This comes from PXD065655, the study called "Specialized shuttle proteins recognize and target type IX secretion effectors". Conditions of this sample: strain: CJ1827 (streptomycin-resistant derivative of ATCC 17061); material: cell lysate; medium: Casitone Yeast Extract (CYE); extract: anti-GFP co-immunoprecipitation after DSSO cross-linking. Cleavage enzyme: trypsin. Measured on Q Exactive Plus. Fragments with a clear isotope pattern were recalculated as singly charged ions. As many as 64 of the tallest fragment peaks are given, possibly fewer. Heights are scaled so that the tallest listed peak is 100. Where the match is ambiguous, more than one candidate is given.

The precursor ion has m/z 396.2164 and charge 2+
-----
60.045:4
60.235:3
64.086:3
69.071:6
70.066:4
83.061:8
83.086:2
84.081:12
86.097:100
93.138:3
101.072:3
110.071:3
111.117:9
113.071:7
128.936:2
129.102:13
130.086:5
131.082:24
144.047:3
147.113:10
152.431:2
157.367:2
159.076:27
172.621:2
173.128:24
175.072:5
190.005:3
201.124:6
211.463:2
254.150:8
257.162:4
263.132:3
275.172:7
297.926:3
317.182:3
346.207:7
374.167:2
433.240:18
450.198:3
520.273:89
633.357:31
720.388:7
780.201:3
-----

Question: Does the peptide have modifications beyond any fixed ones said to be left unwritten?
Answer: No, none.

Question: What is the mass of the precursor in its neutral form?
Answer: The m/z less the proton mass (1.00728), all multiplied by 2, is 790.418 Da.

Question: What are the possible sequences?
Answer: ASISSAQK 0.99

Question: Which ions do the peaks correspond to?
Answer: [(86.10, "Imm-L/I"), (520.27, "y5"), (633.36, "y6"), (159.08, "b2"), (131.08, "a2"), (173.13, "int SI-28"), (433.24, "y4"), (129.10, "y1-18"), (84.08, "Imm-K-17"), (147.11, "y1"), (254.15, "b3-18"), (346.21, "y3"), (275.17, "y2"), (720.39, "y7"), (201.12, "int SI"), (130.09, "y1-17"), (175.07, "int SS"), (257.16, "y2-18"), (60.05, "Imm-S"), (101.07, "Imm-Q"), (317.18, "y6^2+"), (374.17, "int SSAQ")]

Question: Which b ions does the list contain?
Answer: b2.

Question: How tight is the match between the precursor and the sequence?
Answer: -0.3 ppm, based on a calculated m/z of 396.2165.

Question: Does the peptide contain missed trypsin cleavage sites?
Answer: Count: 0.